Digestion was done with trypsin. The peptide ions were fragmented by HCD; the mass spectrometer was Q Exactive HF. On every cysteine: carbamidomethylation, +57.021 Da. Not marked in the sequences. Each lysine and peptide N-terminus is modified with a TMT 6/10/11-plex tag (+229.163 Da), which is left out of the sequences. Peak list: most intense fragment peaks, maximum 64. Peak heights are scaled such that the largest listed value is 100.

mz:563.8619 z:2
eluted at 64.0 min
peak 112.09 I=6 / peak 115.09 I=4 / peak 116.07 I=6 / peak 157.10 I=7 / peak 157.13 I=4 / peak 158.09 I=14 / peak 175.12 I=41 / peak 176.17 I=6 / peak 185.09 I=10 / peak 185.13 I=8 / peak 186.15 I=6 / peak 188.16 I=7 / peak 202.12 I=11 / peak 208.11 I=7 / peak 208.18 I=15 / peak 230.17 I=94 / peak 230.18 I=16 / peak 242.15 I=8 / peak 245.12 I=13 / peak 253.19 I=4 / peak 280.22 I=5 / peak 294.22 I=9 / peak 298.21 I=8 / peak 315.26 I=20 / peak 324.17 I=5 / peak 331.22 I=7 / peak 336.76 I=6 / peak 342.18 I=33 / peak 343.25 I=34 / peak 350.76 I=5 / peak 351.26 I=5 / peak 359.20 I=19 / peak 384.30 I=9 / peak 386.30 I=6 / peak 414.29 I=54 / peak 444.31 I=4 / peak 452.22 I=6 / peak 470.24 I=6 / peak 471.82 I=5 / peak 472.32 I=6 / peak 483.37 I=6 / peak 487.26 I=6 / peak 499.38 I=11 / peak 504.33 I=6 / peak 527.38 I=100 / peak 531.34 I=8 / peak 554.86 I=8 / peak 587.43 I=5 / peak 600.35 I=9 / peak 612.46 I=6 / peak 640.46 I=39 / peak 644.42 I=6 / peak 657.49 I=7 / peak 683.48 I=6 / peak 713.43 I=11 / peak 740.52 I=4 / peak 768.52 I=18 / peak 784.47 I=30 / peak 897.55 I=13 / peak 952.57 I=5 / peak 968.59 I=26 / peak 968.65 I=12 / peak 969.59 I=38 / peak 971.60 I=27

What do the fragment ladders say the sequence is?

The 2+ precursor ion, m/z 563.8619, has neutral mass 1125.709 Da.

y-ion series, C-terminus onward, starting at 19.018 (water plus a proton):
y1 175.12: +156.10 = R
y3 359.20: +184.08 = possibly P + S
y4 487.26: +128.06 = Q
y5 600.35: +113.09 = L/I
y6 713.43: +113.08 = L/I
y7 784.47: +71.04 = A
Delta mass, final y ion to intact peptide (MH+): 342.25 = L/I with the terminal +229.16

Take a proton (1.007) as the start and read the b series from the N-terminus:
b1 343.25: +342.24 = L/I with the terminal +229.16
b2 414.29: +71.04 = A
b3 527.38: +113.09 = L/I
b4 640.46: +113.08 = L/I
b5 768.52: +128.06 = Q
MH+ minus water minus the last b ion: 340.19 = a gap, left open

The steps fix LALLQ<gap 184.08>R, where a mass stands for residues that they leave open. I and L are not distinguished.

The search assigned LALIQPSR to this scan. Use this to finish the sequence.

The gap of 184.08 is PS, calculated 184.085.
The peptide's calculated mass is 1125.707 Da.

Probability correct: 0.99
Peak assignments:
Imm-R-NH3	112.09
internal-PS-CO	157.10
internal-AL-CO	157.13
y(1)-NH3	158.09
y(1)	175.12
internal-PS	185.09
internal-AL	185.13
tag ion	230.17
internal-IQ	242.15
y(2)-NH3	245.12
internal-ALI	298.21
a(1)	315.26
y(3)-NH3	342.18
b(1)	343.25
y(3)	359.20
a(2)	386.30
b(2)	414.29
y(4)-NH3	470.24
y(4)	487.26
a(3)	499.38
b(3)	527.38
precursor-H2O(2+)	554.86
y(5)	600.35
a(4)	612.46
b(4)	640.46
y(6)	713.43
a(5)	740.52
b(5)	768.52
y(7)	784.47